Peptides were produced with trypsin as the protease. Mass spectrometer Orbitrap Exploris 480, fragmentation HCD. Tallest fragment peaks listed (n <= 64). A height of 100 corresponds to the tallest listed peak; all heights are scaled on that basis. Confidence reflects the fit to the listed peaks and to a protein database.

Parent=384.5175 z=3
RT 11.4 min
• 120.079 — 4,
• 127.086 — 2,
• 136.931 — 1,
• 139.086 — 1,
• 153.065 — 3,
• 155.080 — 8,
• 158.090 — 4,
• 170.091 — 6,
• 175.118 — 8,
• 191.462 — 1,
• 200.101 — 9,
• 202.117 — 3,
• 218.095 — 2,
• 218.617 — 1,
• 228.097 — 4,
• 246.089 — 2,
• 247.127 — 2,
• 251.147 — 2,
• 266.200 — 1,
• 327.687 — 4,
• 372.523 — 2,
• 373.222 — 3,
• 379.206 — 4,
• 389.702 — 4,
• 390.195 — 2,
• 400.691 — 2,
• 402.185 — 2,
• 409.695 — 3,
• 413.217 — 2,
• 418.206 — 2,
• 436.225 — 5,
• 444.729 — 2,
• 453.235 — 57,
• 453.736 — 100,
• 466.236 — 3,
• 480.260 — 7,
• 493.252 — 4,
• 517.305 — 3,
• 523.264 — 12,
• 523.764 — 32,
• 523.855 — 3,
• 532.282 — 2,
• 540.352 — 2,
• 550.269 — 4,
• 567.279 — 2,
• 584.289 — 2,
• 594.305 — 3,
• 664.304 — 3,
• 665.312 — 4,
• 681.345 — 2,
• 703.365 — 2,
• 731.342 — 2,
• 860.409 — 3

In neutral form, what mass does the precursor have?
Taking the proton mass 1.00728 off the m/z and then multiplying by 3 gives 1150.531 Da.

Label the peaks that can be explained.
y9 2+ = 453.736; y1 = 175.118; y4 = 480.260; y7 2+ = 389.702; y1-NH3 = 158.090; y8-NH3 2+ = 409.695; y5 = 594.305; y6-NH3 = 664.304; y8 2+ = 418.206; b2 = 246.089; y9-H2O 2+ = 444.729; a2 = 218.095; y6 = 681.345

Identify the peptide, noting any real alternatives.
NMAGPSNPHAR
Est. probability: 99%

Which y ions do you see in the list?
y1, y4, y5, y6, y7, y8 and y9.